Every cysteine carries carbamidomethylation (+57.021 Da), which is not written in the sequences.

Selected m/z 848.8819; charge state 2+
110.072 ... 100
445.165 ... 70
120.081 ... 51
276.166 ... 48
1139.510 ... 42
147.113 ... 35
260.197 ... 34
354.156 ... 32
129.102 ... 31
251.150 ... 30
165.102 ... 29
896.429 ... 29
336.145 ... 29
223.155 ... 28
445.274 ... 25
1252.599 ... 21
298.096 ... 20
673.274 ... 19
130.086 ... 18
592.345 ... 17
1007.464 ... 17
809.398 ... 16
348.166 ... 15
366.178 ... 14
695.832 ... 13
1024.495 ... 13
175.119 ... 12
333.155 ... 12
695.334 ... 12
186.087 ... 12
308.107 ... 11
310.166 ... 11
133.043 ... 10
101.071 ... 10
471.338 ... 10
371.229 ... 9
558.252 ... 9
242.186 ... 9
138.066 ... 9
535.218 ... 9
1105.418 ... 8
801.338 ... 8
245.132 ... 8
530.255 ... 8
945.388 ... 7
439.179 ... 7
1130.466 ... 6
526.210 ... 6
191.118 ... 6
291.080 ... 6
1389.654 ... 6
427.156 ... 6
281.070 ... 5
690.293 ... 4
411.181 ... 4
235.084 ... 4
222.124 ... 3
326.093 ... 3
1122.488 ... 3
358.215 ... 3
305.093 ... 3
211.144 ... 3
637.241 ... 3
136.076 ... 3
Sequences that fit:
* FCHLDQSGCFGQLK, very high
Bonds covered: 11 of 13
Neutral mass: 1695.749 Da
Matched peaks:
110.072 ... 100 imm. H
445.165 ... 70 b3
120.081 ... 51 imm. F
276.166 ... 48 unassigned
1139.510 ... 42 y10
147.113 ... 35 y1
260.197 ... 34 y2
354.156 ... 32 unassigned
129.102 ... 31 y1-H2O
251.150 ... 30 int(HL)
165.102 ... 29 unassigned
896.429 ... 29 y8
336.145 ... 29 unassigned
223.155 ... 28 int(HL-CO)
445.274 ... 25 y4
1252.599 ... 21 y11
298.096 ... 20 int(CH)
673.274 ... 19 b5
130.086 ... 18 y1-NH3
592.345 ... 17 y5
1007.464 ... 17 y9-NH3
809.398 ... 16 y7
348.166 ... 15 unassigned
366.178 ... 14 int(HLD)
695.832 ... 13 y12++ iso1
1024.495 ... 13 y9
175.119 ... 12 unassigned
333.155 ... 12 int(FGQ)
695.334 ... 12 y12++
186.087 ... 12 int(GQ)
308.107 ... 11 b2
310.166 ... 11 unassigned
133.043 ... 10 imm. C(cam)
101.071 ... 10 imm. Q
471.338 ... 10 unassigned
371.229 ... 9 y3-NH3
558.252 ... 9 b4
242.186 ... 9 y2-H2O
138.066 ... 9 unassigned
535.218 ... 9 unassigned
1105.418 ... 8 b9
801.338 ... 8 b6
245.132 ... 8 unassigned
530.255 ... 8 a4
945.388 ... 7 b8
439.179 ... 7 unassigned
1130.466 ... 6 unassigned
526.210 ... 6 int(CHLD)
191.118 ... 6 unassigned
291.080 ... 6 unassigned
1389.654 ... 6 y12
427.156 ... 6 b3-H2O
281.070 ... 5 unassigned
690.293 ... 4 unassigned
411.181 ... 4 int(CHL)
235.084 ... 4 unassigned
222.124 ... 3 unassigned
326.093 ... 3 unassigned
1122.488 ... 3 y10-NH3
358.215 ... 3 unassigned
305.093 ... 3 int(SGC)
211.144 ... 3 unassigned
637.241 ... 3 unassigned
136.076 ... 3 unassigned

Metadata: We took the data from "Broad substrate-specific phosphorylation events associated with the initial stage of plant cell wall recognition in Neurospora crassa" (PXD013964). Biological source: Neurospora crassa. Experimental condition: strain: FGSC 2489; genotype: wild type; medium: Vogel's salts, pre-grown on 2% sucrose; treatment: glucomannodextrins; dose: 2 mM; time: 2 minute. For digestion, trypsin was used. The spectra were recorded on Q Exactive.